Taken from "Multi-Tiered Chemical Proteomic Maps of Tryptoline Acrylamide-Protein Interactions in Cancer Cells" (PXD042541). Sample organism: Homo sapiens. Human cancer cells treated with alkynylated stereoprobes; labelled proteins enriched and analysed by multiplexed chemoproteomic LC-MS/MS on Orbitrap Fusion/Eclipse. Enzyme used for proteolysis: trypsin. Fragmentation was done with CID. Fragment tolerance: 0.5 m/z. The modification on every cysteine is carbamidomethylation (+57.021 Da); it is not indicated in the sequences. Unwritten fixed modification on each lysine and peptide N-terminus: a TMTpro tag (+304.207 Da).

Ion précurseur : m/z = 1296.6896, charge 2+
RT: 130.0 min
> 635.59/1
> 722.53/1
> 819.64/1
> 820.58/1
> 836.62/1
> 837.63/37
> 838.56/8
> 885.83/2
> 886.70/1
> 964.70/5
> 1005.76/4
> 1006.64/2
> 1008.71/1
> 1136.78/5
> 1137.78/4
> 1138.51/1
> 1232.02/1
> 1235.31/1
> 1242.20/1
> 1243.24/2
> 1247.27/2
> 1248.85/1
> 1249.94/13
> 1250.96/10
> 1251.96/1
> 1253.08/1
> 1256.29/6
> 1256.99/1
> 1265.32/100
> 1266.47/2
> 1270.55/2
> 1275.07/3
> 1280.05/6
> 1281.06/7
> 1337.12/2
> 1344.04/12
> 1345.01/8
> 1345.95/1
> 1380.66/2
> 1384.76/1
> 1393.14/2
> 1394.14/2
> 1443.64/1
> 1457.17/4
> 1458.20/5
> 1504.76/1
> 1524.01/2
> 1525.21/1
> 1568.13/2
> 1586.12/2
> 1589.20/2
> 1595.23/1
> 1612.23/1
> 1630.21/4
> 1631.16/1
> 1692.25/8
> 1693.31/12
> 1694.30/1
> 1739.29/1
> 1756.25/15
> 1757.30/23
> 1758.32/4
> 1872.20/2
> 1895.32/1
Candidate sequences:
* TQTSDPAMLPTM[Oxidation]IGLLAEAGVR (confidence 0.90)
Mods: oxidation on M12
Elemental formula: C105[13C]7H191N27[15N]2O36S2
Calculated monoisotopic mass: 2591.3624 Da
Backbone bonds with an ion: 5 of 21
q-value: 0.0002
What each peak is: b5+ at 837.63, b5+ M+1 at 838.56, y9+ at 885.83, y9+ M+1 at 886.70, b7+ at 1005.76, b7+ M+1 at 1006.64, b8+ at 1136.78, b8+ M+1 at 1137.78, b9+ at 1249.94, b9+ M+1 at 1250.96, y13+ at 1344.04, y13+ M+1 at 1345.01, y14+ at 1457.17, y17+ at 1756.25